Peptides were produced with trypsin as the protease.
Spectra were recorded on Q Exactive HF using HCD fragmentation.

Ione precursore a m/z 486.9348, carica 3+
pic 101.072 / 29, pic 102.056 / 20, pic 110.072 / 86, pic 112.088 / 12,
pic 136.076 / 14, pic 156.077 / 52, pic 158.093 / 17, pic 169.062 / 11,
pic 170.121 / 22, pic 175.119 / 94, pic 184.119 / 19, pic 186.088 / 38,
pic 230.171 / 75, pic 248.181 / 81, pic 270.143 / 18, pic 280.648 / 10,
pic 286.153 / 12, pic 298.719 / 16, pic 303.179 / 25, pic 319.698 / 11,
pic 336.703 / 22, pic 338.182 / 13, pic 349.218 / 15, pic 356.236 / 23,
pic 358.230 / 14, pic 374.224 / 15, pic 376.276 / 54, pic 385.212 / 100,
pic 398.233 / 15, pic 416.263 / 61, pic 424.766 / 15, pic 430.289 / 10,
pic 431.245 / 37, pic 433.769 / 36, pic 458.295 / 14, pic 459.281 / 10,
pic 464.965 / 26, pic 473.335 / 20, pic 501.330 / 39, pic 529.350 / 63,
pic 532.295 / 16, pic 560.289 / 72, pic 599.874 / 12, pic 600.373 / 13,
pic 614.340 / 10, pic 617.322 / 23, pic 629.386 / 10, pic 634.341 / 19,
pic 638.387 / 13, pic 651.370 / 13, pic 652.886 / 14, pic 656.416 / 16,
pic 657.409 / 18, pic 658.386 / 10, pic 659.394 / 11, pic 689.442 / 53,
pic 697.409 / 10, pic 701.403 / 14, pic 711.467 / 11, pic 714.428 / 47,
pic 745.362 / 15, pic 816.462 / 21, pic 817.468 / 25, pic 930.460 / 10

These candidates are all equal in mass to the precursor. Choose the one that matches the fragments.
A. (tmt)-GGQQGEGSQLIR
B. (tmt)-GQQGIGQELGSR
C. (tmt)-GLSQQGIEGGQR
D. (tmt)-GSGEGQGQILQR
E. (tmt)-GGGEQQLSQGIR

D
Ion types: b and y; matched: 3 for A, 1 for B, 2 for C, 11 for D and 1 for E.

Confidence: 99%
Peaks accounted for:
ion	m/z
Q immonium	101.07
E immonium	102.06
R-NH3 immonium	112.09
y1-NH3	158.09
y1	175.12
intact tag	230.17
y2-NH3	286.15
y2	303.18
b2	374.22
y3	416.26
b3	431.25
y4	529.35
a4	532.30
b4	560.29
y5	657.41
y6-NH3	697.41
y6	714.43
b6	745.36
b8	930.46